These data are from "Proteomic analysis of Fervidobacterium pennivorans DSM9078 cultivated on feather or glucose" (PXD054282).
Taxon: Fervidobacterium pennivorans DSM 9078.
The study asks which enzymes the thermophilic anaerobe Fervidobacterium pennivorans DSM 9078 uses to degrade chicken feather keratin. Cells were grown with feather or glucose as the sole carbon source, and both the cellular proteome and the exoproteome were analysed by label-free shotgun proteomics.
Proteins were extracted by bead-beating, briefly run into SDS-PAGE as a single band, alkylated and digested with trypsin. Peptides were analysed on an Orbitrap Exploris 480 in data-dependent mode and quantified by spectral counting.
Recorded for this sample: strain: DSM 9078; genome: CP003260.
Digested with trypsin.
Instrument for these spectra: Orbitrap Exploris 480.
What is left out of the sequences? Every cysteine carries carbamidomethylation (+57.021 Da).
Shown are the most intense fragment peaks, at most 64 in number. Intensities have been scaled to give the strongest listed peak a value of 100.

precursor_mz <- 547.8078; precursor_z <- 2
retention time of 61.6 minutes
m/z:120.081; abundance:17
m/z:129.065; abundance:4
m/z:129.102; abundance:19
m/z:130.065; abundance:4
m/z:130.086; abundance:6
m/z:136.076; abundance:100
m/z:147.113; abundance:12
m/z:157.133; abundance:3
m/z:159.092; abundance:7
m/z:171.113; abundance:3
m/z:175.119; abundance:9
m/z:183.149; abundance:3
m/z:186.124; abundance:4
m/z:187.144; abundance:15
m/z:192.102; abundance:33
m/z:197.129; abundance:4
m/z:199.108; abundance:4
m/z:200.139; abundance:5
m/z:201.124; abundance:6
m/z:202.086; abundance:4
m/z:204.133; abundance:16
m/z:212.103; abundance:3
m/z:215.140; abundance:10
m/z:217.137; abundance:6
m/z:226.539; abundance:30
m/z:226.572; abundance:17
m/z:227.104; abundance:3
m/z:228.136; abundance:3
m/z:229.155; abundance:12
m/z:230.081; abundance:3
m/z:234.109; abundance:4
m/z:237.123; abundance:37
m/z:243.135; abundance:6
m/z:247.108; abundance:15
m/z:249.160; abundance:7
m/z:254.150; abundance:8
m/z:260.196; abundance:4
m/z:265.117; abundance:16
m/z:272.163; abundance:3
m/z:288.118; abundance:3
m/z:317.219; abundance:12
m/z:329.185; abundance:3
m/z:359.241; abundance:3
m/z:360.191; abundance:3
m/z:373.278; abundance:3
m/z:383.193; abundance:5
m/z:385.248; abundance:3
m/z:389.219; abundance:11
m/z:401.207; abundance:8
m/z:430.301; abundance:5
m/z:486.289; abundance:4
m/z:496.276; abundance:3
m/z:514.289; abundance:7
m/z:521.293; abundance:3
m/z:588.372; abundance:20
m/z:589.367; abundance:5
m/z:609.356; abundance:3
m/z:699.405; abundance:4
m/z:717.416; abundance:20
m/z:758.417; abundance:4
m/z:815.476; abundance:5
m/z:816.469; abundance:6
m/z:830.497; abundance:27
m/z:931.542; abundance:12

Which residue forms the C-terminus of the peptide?
K = lysine.

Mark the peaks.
{"y1": 147.113, "y2": 204.133, "y3": 317.219, "y4": 430.301, "y6": 588.372, "y7": 717.416, "y8": 830.497, "y9": 931.542, "b2": 265.117, "y1-H2O": 129.102, "y1-NH3": 130.086, "y2-H2O": 186.124, "y7-H2O": 699.405, "b2-H2O": 247.108, "b3-H2O": 360.191, "a2": 237.123, "int. IG": 171.113, "int. TL-CO": 187.144, "int. TL-H2O": 197.129, "int. TL": 215.140, "int. LE": 243.135, "int. EGT": 288.118, "immonium Y": 136.076}

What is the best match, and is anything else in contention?
1. YTLEGTLIGK	99%

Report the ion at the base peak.
Peak m/z 136.076 -> immonium Y: the immonium ion of tyrosine.

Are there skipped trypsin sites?
None were missed.

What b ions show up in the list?
b2.

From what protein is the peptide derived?
Amino acid/amide ABC transporter substrate-binding protein, HAAT family (Ferpe_0633, H9UB69), residues 147 to 156.